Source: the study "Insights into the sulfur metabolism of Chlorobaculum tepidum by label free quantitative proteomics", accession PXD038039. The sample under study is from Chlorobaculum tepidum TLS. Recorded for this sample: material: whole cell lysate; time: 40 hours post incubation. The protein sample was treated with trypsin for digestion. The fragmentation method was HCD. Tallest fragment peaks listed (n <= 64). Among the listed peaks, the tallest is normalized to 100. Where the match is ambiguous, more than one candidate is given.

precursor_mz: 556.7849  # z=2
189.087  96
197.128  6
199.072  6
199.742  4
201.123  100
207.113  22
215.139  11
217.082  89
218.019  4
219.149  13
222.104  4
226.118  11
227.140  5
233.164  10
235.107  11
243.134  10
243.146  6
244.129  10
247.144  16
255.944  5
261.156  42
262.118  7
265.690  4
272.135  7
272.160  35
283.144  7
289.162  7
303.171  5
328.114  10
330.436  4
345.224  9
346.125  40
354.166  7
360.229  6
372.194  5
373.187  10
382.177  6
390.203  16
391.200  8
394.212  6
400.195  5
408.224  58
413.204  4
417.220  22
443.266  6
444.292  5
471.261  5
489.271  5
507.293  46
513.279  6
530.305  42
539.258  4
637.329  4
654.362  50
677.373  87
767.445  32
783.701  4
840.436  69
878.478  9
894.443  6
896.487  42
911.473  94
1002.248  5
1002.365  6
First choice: SEELFVFNK, 0.99
Modifications: none
Formula: C52H77N11O16
Calculated monoisotopic mass: 1111.5550 Da
Share of listed intensity explained: 50%
Backbone bonds with an ion: 6 of 8
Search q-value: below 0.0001
Measured neutral mass: 1111.555 Da
Order not fixed by the main ion series: S1-E2, N8-K9
Annotated peaks: [(189.087, "a2"), (217.082, "b2"), (408.224, "y3"), (654.362, "y5"), (507.293, "y4"), (261.156, "y2"), (896.487, "y7"), (346.125, "b3"), (767.445, "y6"), (247.144, "FV internal"), (390.203, "ELF internal"), (219.149, "FV-28 internal"), (215.139, "EL-28 internal"), (243.134, "EL internal"), (328.114, "b3-18"), (244.129, "y2-17"), (878.478, "y7-18"), (391.200, "y3-17"), (262.118, "FN internal"), (360.229, "LFV internal"), (394.212, "FVF internal"), (199.072, "b2-18"), (243.146, "y2-18"), (489.271, "ELFV internal"), (372.194, "ELF-18 internal"), (637.329, "y5-17")]
Likely co-fragmented peptide: SLAYFLQNR, charge 2, m/z 556.30; its peaks: b2 201.123, b3 272.160, y2 289.162, y3 417.220, y4 530.305, y5 677.373, y6 840.436, y7 911.473